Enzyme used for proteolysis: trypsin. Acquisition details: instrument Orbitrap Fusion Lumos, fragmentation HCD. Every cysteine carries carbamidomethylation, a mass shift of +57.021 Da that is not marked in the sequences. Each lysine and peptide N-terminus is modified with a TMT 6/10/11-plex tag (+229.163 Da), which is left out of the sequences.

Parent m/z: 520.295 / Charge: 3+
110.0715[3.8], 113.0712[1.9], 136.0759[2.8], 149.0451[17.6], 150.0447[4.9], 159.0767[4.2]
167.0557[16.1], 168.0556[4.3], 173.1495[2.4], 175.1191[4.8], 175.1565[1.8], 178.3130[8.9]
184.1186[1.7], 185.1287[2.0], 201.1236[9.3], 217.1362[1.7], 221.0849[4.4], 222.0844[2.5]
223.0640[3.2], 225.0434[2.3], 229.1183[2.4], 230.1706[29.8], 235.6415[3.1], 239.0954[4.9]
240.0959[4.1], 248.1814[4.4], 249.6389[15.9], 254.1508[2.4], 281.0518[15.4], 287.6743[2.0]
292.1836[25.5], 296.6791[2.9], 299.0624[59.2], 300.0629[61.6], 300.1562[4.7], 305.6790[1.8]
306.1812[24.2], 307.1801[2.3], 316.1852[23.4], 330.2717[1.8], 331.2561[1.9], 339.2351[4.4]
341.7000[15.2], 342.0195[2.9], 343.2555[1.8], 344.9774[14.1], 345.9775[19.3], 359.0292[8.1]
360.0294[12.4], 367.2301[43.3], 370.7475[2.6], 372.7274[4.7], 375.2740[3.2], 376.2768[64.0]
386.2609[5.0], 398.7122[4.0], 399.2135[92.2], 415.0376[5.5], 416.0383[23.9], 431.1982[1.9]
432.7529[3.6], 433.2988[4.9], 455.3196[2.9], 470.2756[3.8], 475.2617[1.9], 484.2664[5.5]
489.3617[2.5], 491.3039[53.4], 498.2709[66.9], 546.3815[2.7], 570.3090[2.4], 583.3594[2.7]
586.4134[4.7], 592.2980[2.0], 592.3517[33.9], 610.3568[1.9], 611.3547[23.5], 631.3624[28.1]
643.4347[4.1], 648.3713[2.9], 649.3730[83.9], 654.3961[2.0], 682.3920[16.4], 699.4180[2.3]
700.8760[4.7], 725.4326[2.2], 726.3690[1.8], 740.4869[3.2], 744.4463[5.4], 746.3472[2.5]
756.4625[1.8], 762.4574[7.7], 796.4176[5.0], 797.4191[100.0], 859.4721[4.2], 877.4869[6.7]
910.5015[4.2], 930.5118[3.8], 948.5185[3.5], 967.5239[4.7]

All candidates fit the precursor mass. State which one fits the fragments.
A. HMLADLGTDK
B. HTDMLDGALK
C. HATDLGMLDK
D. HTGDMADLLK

Answer: A (HMLADLGTDK). Matched b and y ions stand at 22 for A, 5 for B, 5 for C and 5 for D.

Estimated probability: 99%
Peak annotations:
* 110.07 = H immonium
* 159.08 = int GT
* 184.12 = b1++
* 185.13 = int LA
* 201.12 = int DL-CO
* 229.12 = int DL
* 230.17 = tag ion
* 249.64 = b2++
* 287.67 = y3-H2O++
* 296.68 = y3++
* 300.16 = int LAD
* 306.18 = b3++
* 316.19 = y4-H2O++
* 339.24 = a1
* 341.70 = b4++
* 367.23 = b1
* 372.73 = y5-H2O++
* 376.28 = y1
* 399.21 = b5++
* 431.20 = int MLAD
* 470.28 = a2
* 475.26 = b7-H2O++
* 484.27 = b7++
* 491.30 = y2
* 498.27 = b2
* 583.36 = a3
* 592.30 = b9++
* 592.35 = y3
* 611.35 = b3
* 631.36 = y4-H2O
* 649.37 = y4
* 654.40 = a4
* 682.39 = b4
* 744.45 = y5-H2O
* 762.46 = y5
* 797.42 = b5
* 859.47 = y6-H2O
* 877.49 = y6
* 910.50 = b6
* 930.51 = y7-H2O
* 948.52 = y7
* 967.52 = b7